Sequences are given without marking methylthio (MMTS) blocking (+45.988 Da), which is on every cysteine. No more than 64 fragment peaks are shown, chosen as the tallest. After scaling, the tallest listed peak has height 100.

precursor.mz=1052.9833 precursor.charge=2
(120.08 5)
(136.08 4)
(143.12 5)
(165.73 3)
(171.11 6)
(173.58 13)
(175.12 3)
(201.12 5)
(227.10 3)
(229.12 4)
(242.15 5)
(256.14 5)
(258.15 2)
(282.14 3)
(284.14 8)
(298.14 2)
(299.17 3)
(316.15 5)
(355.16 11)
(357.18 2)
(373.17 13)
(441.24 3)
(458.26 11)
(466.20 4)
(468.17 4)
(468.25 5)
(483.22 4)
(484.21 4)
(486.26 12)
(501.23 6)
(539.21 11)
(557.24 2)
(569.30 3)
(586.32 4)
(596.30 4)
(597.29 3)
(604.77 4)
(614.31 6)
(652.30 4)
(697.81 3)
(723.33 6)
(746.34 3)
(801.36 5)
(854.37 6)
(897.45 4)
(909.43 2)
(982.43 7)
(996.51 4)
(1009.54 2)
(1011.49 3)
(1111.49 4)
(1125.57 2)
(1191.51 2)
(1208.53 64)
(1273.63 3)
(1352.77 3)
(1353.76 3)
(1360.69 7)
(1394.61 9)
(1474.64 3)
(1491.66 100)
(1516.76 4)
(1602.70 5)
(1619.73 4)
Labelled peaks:
175.12  y1 +R
468.17  y4 +CGS
539.21  y5 +A
652.30  y6 +I
723.33  y7 +A
854.37  y8 +M
982.43  y9 +Q
1208.53  y11 +PE
604.77  y11(2+)
1394.61  y12 +W
697.81  y12(2+)
1491.66  y13 +P
746.34  y13(2+)
1619.73  y14 +Q
171.11  b2 +GL
258.15  b3 +S
373.17  b4 +D
486.26  b5 +L
614.31  b6 +Q
897.45  b8 +PW
1474.64  y13-NH3
1602.70  y14-NH3
801.36  y14-H2O(2+)
355.16  b4-H2O
468.25  b5-H2O
596.30  b6-H2O
597.29  b6-NH3
143.12  a2
458.26  a5
586.32  a6
201.12  int(LS)
227.10  int(PE)
229.12  int(DL)
242.15  int(LQ)
256.14  int(PW-CO)
284.14  int(PW)
298.14  int(LSD-H2O)
316.15  int(LSD)
357.18  int(DLQ)
557.24  int(PEQMA)
Best match: GLSDLQPWPEQMAIACGSR (prob. 99%)
Modifications: only the fixed ones
Precursor error: -0.9 ppm
Matched intensity: 80%
Backbone bonds with an ion: 14 of 18
Source protein: Dolichyl-phosphate beta-glucosyltransferase (Alg5, Q9DB25)
Protein positions: 179-197
Species: Mus musculus

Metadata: Species sampled: Mus musculus. The study compares the lacrimal gland proteome of a mouse model of Sjögren's disease and aqueous-deficient dry eye with wild-type control mice. Lacrimal glands from 38-week-old male NOD-derived NOR/LtJ mice and age- and sex-matched BALB/c controls were analysed by label-free quantitative proteomics. Recorded for this sample: material: lacrimal gland; strain: BALB/c; health: healthy control; time: 38 weeks of age; extract: urea lysate, S-Trap tryptic digest. Enzymatic digestion was performed using trypsin. Fragmentation by HCD; spectra measured on Orbitrap Fusion ETD.